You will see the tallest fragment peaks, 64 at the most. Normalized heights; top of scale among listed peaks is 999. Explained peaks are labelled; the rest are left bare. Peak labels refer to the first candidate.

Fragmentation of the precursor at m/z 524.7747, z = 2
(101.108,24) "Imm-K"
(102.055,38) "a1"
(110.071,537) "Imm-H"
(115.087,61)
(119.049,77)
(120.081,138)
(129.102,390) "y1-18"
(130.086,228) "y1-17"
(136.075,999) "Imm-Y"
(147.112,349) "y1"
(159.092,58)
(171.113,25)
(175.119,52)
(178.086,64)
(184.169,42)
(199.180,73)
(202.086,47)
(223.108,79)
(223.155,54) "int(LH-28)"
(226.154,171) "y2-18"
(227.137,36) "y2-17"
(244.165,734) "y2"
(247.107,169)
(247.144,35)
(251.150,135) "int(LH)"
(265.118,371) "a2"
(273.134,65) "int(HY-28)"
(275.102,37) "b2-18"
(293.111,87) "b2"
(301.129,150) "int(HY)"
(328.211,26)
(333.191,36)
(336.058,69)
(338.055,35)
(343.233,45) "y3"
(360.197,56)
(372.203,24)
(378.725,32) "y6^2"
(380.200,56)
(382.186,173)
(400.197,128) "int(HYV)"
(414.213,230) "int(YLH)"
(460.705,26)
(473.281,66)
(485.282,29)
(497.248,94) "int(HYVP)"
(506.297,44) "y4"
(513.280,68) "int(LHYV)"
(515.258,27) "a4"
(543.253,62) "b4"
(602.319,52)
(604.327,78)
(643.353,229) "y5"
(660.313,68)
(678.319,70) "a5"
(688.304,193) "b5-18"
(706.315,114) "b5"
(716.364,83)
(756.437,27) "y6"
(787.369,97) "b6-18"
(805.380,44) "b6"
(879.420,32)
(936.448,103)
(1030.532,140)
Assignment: EYLHYVPK
Match probability: 99%
Calculated mass: 1047.5389 Da
Matched intensity: 74%
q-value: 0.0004
Neutral mass: 1047.535 Da

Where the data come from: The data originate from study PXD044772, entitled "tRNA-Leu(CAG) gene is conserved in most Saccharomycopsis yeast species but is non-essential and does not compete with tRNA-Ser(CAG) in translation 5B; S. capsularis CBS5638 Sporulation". The specimen is from Saccharomycopsis capsularis. Recorded for this sample: strain: CBS5638; material: cells; treatment: sporulation; time: 24 days; medium: YM agar. For digestion, trypsin was used. The measurements were made on Q Exactive. The peak lists were processed by MaxQuant, which moves fragments of known charge to their 1+ m/z.